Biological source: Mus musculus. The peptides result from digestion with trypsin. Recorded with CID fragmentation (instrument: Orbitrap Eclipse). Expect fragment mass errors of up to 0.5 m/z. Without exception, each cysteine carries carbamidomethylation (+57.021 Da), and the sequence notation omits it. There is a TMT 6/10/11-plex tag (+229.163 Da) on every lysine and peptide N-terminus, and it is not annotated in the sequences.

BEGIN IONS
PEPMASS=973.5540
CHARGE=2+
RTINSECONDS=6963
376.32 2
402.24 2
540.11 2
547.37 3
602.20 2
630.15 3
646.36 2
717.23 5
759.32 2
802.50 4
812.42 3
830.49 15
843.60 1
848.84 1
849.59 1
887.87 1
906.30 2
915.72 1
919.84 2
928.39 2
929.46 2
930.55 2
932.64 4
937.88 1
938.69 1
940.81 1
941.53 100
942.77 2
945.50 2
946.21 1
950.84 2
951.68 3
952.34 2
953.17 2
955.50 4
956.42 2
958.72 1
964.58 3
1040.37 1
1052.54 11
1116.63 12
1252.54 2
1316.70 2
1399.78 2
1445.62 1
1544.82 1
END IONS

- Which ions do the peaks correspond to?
  y3 547.37 | b4 630.15 | y4 646.36 | b5 717.23 | y5 759.32 | a6 802.50 | b6-H2O 812.42 | b6 830.49 | p-H2O++ 964.58 | y8 1116.63 | b11 1399.78

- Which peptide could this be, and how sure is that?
  GDVESIPIM(+15.99)LVGNK - 99%

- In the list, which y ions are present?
  y3, y4, y5 and y8.